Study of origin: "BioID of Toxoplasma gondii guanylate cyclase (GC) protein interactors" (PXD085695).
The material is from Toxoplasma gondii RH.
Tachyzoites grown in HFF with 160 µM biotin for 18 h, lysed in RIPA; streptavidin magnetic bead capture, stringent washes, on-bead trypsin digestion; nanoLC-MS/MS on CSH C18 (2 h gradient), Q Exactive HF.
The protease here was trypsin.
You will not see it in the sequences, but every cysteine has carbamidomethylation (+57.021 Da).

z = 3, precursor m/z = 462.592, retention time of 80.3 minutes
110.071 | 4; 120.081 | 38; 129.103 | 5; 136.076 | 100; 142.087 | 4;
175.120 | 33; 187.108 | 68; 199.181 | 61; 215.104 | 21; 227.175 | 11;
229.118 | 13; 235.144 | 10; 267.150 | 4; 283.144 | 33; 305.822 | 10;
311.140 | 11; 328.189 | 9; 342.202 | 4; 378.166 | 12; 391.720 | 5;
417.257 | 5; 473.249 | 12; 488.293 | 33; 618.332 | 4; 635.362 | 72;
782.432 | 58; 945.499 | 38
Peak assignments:
- 175.12: y1+
- 417.26: y3+
- 488.29: y4+
- 635.36: y5+
- 782.43: y6+
- 391.72: y6++
- 945.50: y7+
- 473.25: y7++
- 227.18: b2+
- 342.20: b3+
- 618.33: y5-NH3+
- 199.18: a2+
- 187.11: int DV-CO
- 215.10: int DV
- 229.12: int LD
- 283.14: int YF-CO
- 311.14: int YF
- 328.19: int LDV
- 378.17: int DVY
- 120.08: immonium F
- 136.08: immonium Y
Proposed peptide: LLDVYFFANKR
Confidence in the match: almost certain, 99%
Elemental formula: C67H100N16O16
Monoisotopic mass: 1384.7503 Da
Intensity explained: 95%
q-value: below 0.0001